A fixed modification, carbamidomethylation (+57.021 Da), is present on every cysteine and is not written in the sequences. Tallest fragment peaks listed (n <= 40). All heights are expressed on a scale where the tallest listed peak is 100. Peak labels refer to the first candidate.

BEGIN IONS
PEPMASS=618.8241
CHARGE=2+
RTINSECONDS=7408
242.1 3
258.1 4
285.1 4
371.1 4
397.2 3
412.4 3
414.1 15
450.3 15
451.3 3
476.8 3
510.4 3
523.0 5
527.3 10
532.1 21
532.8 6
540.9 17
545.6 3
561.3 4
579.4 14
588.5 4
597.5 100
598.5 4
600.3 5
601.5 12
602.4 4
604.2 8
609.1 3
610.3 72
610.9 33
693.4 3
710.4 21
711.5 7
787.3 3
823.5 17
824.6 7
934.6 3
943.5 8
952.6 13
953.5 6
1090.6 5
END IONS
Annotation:
| m/z | ion |
|---|---|
| 450.3 | y3 +RFK |
| 579.4 | y4 +E |
| 710.4 | y5 +M |
| 823.5 | y6 +L |
| 412.4 | y6^2 |
| 952.6 | y7 +E |
| 476.8 | y7^2 |
| 540.9 | y8^2 +Q |
| 285.1 | b2 +(carb)-IQ |
| 414.1 | b3 +E |
| 527.3 | b4 +L |
| 787.3 | b6 +ME |
| 943.5 | b7 +R |
| 1090.6 | b8 +F |
| 561.3 | y4-H2O |
| 693.4 | y5-NH3 |
| 934.6 | y7-H2O |
| 532.1 | y8-H2O^2 |
| 397.2 | b3-NH3 |
| 510.4 | b4-NH3 |
| 610.3 | precursor-H2O^2 |
| 451.3 | y3 M+1 |
| 711.5 | y5 M+1 |
| 824.6 | y6 M+1 |
| 953.5 | y7 M+1 |
First choice: (carb)-IQELMERFK 85%
Modified residues: carbamylation on the N-terminus | Theoretical neutral mass: 1235.6332 Da | Precursor mass error: +0.3 ppm | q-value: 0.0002 | From protein: Succinate dehydrogenase flavoprotein subunit (sdhA, P08065) | Observed mass: 1235.634 Da

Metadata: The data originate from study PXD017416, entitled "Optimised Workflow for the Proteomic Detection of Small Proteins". organism=Bacillus subtilis subsp. subtilis str. 168. Sample details: strain: 168 trp+; material: cells; extract: Lys-C digest; method: LTQ Orbitrap Elite, CID. Which fragmentation method? CID. Fragments were measured at unit resolution, so match them within 0.5 m/z.